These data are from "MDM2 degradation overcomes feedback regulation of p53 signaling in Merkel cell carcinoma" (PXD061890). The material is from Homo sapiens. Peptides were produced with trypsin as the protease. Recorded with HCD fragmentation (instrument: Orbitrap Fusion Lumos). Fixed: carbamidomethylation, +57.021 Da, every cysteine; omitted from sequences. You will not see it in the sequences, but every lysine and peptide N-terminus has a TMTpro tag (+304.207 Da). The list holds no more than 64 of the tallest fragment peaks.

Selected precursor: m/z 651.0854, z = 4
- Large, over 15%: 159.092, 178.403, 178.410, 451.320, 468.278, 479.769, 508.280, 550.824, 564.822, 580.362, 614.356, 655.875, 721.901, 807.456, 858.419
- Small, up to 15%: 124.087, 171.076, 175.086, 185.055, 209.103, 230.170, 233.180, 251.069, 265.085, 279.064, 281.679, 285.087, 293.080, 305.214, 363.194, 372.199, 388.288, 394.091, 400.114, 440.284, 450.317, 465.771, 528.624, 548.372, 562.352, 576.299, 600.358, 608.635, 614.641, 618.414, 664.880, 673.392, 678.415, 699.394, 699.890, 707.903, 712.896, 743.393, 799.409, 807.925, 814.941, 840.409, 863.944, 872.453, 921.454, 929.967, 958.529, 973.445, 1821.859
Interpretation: YPIEHGIITNWDDM(+31.99)EK
Conf.: 90%
Mods: dioxidation on M14; Monoisotopic mass: 2600.3078 Da; Error: +1.8 ppm; Share of listed intensity explained: 58%; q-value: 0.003; Precursor neutral mass: 2600.312 Da; Order taken from the database: P2-I3, H5-I8
Matched peaks: 451.32: y1; 159.09: W immonium; 580.36: y2; 614.36: b8++; 721.90: b10++; 655.88: b9-H2O++; 807.46: b4; 468.28: b1; 858.42: y4; 743.39: y3; 562.35: y2-H2O; 664.88: b9++; 279.06: internal DM(+31.99); 712.90: b10-H2O++; 305.21: tag ion; 281.68: y2-H2O++; 973.45: y5; 678.42: b3; 293.08: internal M(+31.99)E; 929.97: b13++; 265.09: internal M(+31.99)E-CO; 251.07: internal DM(+31.99)-CO; 872.45: b12++; 394.09: internal DDM(+31.99); 840.41: y4-H2O; 863.94: b12-NH3++; 363.19: y3-H2O++; 372.20: y3++; 814.94: b11++; 921.45: b13-NH3++; 440.28: a1